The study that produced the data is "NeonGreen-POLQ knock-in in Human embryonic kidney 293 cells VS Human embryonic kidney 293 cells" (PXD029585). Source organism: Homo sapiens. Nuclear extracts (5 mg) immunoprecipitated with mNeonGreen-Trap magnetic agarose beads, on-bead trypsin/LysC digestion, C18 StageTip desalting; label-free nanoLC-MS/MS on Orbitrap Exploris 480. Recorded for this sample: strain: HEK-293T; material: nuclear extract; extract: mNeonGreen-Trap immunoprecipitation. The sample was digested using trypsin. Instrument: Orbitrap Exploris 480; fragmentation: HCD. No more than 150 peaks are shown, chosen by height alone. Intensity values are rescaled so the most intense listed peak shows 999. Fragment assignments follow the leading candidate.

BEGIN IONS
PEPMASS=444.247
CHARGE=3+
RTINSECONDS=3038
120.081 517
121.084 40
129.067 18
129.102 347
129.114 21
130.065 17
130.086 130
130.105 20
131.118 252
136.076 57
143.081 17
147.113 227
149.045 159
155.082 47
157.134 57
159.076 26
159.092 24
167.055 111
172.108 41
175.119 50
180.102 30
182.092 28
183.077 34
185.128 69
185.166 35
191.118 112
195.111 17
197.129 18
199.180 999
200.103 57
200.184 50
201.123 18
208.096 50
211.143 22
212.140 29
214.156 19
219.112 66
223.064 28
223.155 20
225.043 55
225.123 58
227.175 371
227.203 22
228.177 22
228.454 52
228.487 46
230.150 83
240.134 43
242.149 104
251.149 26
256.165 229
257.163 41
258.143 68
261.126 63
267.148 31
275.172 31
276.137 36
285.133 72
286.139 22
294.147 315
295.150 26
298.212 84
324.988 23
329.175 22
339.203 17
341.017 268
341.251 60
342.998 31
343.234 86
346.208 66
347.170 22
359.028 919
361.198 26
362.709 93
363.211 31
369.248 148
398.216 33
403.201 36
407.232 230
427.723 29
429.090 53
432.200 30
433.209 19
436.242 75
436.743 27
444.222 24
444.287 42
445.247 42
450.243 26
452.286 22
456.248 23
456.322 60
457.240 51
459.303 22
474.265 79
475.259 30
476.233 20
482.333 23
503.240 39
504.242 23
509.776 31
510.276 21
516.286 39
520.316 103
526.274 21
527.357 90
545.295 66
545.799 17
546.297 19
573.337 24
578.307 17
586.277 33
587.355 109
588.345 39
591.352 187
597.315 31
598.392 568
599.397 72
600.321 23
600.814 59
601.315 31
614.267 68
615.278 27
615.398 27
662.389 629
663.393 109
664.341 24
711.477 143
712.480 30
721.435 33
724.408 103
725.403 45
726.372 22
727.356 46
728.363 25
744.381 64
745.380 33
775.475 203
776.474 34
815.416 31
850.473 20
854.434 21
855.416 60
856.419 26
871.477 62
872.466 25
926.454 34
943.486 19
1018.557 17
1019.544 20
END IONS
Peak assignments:
* 120.081 = imm(F)
* 129.102 = y1-H2O
* 147.113 = y1
* 130.086 = y1-NH3
* 587.355 = y5
* 242.149 = b2
* 724.408 = y6
* 362.709 = y6++
* 474.265 = y4
* 436.242 = y7++
* 258.143 = y2-NH3
* 346.208 = y3
* 545.295 = y9++
* 744.381 = b6
* 871.477 = y7
* 600.814 = y10-NH3++
* 225.123 = b2-NH3
* 457.240 = y4-NH3
* 727.356 = b6-NH3
* 121.084 = imm(F) isotope
* 745.380 = b6 isotope
* 275.172 = y2
* 363.211 = y6++ isotope
* 509.776 = y8++
* 601.315 = y10-NH3++ isotope
* 436.743 = y7++ isotope
* 728.363 = b6-NH3 isotope
* 726.372 = b6-H2O
* 510.276 = y8++ isotope
* 546.297 = y9++ 2nd isotope
* 214.156 = a2
* 545.799 = y9++ isotope
Peptide candidates:
1) LQAFFHIQAQK: 0.99
Mods: none
Chemical formula: C63H95N17O15
Calculated mass: 1329.7194 Da
Explained intensity: 22%
Bond coverage: 9 of 10
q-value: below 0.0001
Protein match: Bromodomain adjacent to zinc finger domain protein 1A (BAZ1A, Q9NRL2)
Location: 1522-1532
Taxon: Homo sapiens
Probably co-isolated: ILAAIIM[+15.9949]K, charge 2, m/z 444.78; its peaks: b2 227.175, y2 294.147, b3 298.212, b4 369.248, y3 407.232, b5 482.333, y4 520.316, y5 591.352, y6 662.389, y7 775.475